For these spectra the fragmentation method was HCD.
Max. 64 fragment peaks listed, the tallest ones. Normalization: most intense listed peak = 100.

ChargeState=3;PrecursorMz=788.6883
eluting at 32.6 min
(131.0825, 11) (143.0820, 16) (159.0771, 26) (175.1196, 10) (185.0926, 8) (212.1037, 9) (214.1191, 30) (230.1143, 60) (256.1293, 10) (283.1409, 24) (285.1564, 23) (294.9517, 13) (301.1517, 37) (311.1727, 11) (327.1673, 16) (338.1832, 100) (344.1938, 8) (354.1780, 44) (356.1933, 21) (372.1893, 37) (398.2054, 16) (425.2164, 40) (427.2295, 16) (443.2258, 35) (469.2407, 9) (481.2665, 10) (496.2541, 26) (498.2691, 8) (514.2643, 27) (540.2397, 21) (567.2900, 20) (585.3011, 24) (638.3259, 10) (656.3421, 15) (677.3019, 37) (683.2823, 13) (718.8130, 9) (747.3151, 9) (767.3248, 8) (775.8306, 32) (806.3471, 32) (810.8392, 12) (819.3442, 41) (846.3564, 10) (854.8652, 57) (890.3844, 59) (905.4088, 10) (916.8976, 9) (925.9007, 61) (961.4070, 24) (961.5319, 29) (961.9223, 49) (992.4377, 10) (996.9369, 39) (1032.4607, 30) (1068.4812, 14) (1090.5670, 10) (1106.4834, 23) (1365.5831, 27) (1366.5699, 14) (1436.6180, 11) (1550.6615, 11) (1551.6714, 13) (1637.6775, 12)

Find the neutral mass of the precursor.
2363.043 Da; that is (m/z − 1.00728) times 3.

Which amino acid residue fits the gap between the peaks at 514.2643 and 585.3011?
The gap is 71.0368, which matches alanine (A), residue mass 71.0371.

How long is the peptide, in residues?
Length: 26 residues.

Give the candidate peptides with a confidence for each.
SAAAAAAAAASGGAGSDNSVEHSDYR 99%

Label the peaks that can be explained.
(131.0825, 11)[a2] (143.0820, 16)[internal AA] (159.0771, 26)[b2] (175.1196, 10)[y1] (185.0926, 8)[unknown] (212.1037, 9)[b3-H2O] (214.1191, 30)[internal AAA] (230.1143, 60)[b3] (256.1293, 10)[unknown] (283.1409, 24)[b4-H2O] (285.1564, 23)[internal AAAA] (294.9517, 13)[unknown] (301.1517, 37)[b4] (311.1727, 11)[unknown] (327.1673, 16)[unknown] (338.1832, 100)[y2] (344.1938, 8)[a5] (354.1780, 44)[b5-H2O] (356.1933, 21)[unknown] (372.1893, 37)[b5] (398.2054, 16)[unknown] (425.2164, 40)[b6-H2O] (427.2295, 16)[unknown] (443.2258, 35)[b6] (469.2407, 9)[unknown] (481.2665, 10)[unknown] (496.2541, 26)[b7-H2O] (498.2691, 8)[unknown] (514.2643, 27)[b7] (540.2397, 21)[y4] (567.2900, 20)[b8-H2O] (585.3011, 24)[b8] (638.3259, 10)[b9-H2O] (656.3421, 15)[b9] (677.3019, 37)[y5] (683.2823, 13)[y12(2+)] (718.8130, 9)[y13(2+)] (747.3151, 9)[y14(2+)] (767.3248, 8)[y15-NH3(2+)] (775.8306, 32)[y15(2+)] (806.3471, 32)[y6] (810.8392, 12)[y16-NH3(2+)] (819.3442, 41)[y16(2+)] (846.3564, 10)[y17-NH3(2+)] (854.8652, 57)[y17(2+)] (890.3844, 59)[y18(2+)] (905.4088, 10)[y7] (916.8976, 9)[y19-H2O(2+)] (925.9007, 61)[y19(2+)] (961.4070, 24)[unknown] (961.5319, 29)[unknown] (961.9223, 49)[unknown] (992.4377, 10)[y8] (996.9369, 39)[y21(2+)] (1032.4607, 30)[y22(2+)] (1068.4812, 14)[unknown] (1090.5670, 10)[unknown] (1106.4834, 23)[y9] (1365.5831, 27)[y12] (1366.5699, 14)[unknown] (1436.6180, 11)[y13] (1550.6615, 11)[y15] (1551.6714, 13)[y15 isotope] (1637.6775, 12)[y16]

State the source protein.
Pre-B-cell leukemia transcription factor 1 (PBX1, P40424), residues 126 to 151.

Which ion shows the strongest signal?
Peak at m/z 338.1832, assigned y2: the last 2 residues (YR), charge 1+.